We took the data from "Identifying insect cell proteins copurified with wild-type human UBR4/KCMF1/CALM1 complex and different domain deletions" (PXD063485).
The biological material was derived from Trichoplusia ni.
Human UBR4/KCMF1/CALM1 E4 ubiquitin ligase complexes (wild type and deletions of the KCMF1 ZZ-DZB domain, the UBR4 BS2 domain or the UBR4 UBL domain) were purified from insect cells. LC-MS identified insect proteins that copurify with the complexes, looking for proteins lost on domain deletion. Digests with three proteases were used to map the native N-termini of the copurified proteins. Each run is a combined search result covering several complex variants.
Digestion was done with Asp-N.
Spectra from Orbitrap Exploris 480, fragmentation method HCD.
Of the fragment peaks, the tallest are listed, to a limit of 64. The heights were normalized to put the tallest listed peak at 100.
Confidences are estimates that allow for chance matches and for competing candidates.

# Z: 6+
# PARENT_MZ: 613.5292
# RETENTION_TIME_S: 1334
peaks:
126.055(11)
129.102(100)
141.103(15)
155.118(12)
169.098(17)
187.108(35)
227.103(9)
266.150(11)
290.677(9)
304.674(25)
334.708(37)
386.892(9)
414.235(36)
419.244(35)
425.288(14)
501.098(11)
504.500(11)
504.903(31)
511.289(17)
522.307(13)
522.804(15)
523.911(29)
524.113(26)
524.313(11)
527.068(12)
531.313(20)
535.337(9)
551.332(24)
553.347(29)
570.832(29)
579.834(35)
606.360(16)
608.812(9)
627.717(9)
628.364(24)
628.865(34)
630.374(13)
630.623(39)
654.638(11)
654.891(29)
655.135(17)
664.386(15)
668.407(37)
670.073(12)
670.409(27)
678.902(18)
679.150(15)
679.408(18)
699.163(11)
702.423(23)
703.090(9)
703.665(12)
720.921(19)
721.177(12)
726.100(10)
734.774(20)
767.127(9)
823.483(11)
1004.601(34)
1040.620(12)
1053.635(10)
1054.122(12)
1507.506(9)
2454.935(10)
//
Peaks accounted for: y6 (668.407); y6(2+) (334.708); y10(2+) (531.313); y11(2+) +P (579.834); y11(3+) (386.892); y12(2+) +P (628.364); y12(3+) (419.244); b4 (414.235); b5 +P (511.289); b6(2+) +P (304.674); y2-NH3 (227.103); y10-NH3(2+) (522.804); a2 (187.108); internal APP (266.150); internal PAKK (425.288); internal PAKKQ (553.347); y12(2+) M+1 (628.865)
Candidate peptides:
1. DVKAPPVQTTKSKKKKKEEKAAPPPPAQPAKKQP | uncertain, 60%
Precursor neutral mass: 3675.132 Da